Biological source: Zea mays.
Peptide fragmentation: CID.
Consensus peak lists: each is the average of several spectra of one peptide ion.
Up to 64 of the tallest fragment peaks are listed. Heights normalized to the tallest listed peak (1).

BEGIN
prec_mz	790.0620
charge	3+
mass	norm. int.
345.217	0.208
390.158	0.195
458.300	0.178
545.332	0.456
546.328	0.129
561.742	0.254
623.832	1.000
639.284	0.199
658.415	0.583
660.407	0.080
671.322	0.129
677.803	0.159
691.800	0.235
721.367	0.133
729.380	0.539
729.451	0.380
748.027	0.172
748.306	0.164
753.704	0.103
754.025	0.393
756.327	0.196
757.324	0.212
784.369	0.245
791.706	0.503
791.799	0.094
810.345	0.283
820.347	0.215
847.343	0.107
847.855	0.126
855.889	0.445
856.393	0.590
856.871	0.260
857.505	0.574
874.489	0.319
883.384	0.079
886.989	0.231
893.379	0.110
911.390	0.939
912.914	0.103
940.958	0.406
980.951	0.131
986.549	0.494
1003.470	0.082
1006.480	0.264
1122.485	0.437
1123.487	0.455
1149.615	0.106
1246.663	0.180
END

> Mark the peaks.
623.832 -> y11 2+ | 911.390 -> b8 | 658.415 -> y6 | 857.505 -> y8 | 729.380 -> y13 2+ | 986.549 -> y9 | 545.332 -> y5 | 1123.487 -> b10 isotope | 1122.485 -> b10 | 729.451 -> y7 | 810.345 -> b7 | 561.742 -> b10 2+ | 784.369 -> precursor-NH3 3+ | 691.800 -> b12 2+ | 820.347 -> b14 2+ | 345.217 -> y3 | 639.284 -> b5 | 756.327 -> b13 2+ | 390.158 -> internal-PYE | 1246.663 -> y11 | 458.300 -> y4 | 546.328 -> y5 isotope | 847.855 -> b15-NH3 2+ isotope | 893.379 -> b8-H2O | 847.343 -> b15-NH3 2+ | 1149.615 -> y10 | 1003.470 -> b18-H2O 2+ | 883.384 -> a8

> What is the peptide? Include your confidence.
#1 C[Carbamidomethyl]LHDIGNTPNPYEQAISIIGR [high, 99%]

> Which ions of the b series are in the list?
b5, b7, b8, b10, b12, b13 and b14.

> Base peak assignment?
The ion at m/z 623.832 is y11 2+, corresponding to the last 11 residues (PYEQAISIIGR), charge 2+.

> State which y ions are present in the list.
y3, y4, y5, y6, y7, y8, y9, y10, y11 and y13.